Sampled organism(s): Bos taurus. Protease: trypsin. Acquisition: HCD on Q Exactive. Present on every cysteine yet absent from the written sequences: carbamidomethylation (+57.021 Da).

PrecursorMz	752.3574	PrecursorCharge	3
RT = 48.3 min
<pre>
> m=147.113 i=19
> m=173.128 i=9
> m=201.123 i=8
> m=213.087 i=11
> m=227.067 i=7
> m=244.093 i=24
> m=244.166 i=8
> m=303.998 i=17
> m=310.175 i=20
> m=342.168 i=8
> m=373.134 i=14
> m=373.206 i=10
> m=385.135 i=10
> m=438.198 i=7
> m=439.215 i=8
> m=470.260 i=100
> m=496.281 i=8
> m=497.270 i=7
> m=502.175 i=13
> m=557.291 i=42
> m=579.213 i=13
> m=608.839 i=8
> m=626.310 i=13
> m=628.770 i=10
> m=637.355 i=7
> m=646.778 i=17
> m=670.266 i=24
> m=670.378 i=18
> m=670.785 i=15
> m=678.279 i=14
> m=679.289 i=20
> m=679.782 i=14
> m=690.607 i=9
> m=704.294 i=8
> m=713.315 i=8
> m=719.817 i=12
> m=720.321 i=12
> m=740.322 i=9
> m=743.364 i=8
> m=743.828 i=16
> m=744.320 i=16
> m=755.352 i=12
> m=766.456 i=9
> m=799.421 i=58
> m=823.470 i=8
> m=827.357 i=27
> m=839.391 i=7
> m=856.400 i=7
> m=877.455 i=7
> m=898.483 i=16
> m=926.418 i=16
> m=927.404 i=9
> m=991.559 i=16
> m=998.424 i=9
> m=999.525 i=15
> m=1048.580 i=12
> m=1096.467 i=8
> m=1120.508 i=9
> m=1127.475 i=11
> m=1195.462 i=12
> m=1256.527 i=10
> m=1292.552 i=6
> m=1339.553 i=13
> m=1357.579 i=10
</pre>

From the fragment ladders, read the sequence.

The precursor ion at m/z 752.3574 carries charge 3+, so its neutral mass is 2254.050 Da.

y series (read from the C-terminus; start 19.018, water plus a proton):
y1 147.113: +128.095 = K
y3 373.206: +226.093 = a gap that fits E + P (order open)
y4 470.260: +97.054 = P
y5 557.291: +87.031 = S
y6 670.378: +113.087 = L/I
y7 799.421: +129.043 = E
y8 898.483: +99.062 = V
y9 999.525: +101.042 = T
How far from the last y ion to MH+? 1255.53 = an unread stretch

Start at 1.007 (a proton) and follow the b series from the N-terminus:
b2 244.093: +243.086 = a gap that fits D + Q, or E + N, or G + W (order open)
b3 373.134: +129.041 = E
b4 502.175: +129.041 = E
b(n) 927.404: +425.229 = an unread stretch
b(n) 998.424: +71.020 = A
b(n) 1127.475: +129.051 = E
b(n) 1256.527: +129.052 = E
b(n) 1357.579: +101.052 = T

Putting the steps together: (243.086 Da)EE(425.229 Da)AEETVELSP(226.093 Da)K. This is not a full sequence. Mass does not tell L from I, so L stands for either.

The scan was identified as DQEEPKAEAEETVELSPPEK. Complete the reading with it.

DQ accounts for the 243.086 gap (calc. 243.086).
PKAE accounts for the 425.229 gap (calc. 425.227).
PE accounts for the 226.093 gap (calc. 226.095).
Peptide mass: 2254.049 Da (calculated).

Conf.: high
Ions assigned:
ion	m/z
y4	470.260
y7	799.421
y5	557.291
b2	244.093
b12 2+	679.289
y1	147.113
y6	670.378
y8	898.483
b12-NH3 2+	670.785
y9	999.525
b3	373.134
b4	502.175
b12-H2O	1339.553
internal-PKAEAE	626.310
b13-NH3 2+	720.321
b13-H2O 2+	719.817
b10	1127.475
y3	373.206
b12	1357.579
b11	1256.527
b11 2+	628.770
b9	998.424
b8	927.404
internal-TV-CO	173.128
internal-TV	201.123
b2-NH3	227.067
internal-PKAEA	497.270
y16 2+	877.455